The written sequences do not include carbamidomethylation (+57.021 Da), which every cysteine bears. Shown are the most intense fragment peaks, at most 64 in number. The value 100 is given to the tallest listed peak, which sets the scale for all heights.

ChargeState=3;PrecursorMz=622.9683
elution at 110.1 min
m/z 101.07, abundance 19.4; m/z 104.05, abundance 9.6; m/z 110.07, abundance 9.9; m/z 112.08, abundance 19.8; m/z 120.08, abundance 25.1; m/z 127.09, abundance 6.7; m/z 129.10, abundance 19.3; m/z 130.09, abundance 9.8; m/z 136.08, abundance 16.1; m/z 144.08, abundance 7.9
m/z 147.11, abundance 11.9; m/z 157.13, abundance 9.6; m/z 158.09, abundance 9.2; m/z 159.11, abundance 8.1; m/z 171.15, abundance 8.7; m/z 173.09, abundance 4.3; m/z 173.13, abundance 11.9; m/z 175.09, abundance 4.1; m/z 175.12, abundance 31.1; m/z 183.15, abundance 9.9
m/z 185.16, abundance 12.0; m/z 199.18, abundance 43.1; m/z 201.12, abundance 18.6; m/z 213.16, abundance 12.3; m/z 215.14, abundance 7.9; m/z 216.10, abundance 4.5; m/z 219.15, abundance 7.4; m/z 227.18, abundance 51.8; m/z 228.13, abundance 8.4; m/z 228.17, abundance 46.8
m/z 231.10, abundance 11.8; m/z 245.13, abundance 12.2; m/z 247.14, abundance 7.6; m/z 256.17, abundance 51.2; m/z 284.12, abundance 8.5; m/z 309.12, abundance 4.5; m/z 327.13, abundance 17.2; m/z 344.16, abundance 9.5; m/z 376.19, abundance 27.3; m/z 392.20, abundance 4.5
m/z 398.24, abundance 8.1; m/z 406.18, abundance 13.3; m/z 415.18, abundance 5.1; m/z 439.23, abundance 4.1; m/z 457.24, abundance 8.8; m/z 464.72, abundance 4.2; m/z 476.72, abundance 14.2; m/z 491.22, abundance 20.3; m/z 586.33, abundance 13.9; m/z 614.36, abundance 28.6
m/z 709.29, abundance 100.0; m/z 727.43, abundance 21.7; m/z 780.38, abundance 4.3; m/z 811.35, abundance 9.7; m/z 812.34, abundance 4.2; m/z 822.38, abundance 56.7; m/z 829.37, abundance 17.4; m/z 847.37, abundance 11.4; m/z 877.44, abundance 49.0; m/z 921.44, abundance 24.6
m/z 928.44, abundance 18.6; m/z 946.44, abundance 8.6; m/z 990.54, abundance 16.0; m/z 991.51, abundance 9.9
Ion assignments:
y1 +R: 175.12
y3 +NS: 376.19
y4 +D: 491.22
y6 +SM: 709.29
y7 +L: 822.38
y8 +V: 921.44
b2 +QS: 216.10
b3 +Q: 344.16
b4 +I: 457.24
b8: 847.37
y1-NH3: 158.09
b3-NH3: 327.13
b4-H2O: 439.23
b8-H2O: 829.37
b9-H2O: 928.44
a1: 101.07
immonium M: 104.05
Ranked matches:
  QSQISDTSVVLSMDNSR - 0.99
Mods: none
Elemental formula: C74H127N23O31S
Calculated monoisotopic mass: 1865.8789 Da
Intensity explained: 36%
Neutral mass: 1865.883 Da
Order not shown by the fragments: Q1-S2, S5-S8, S12-M13, N15-S16

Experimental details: Sample source (organism): Homo sapiens. Sample conditions: material: colorectal tissue, microdissected cells (FFPE); clinical group: adenoma. Fragmentation technique: HCD.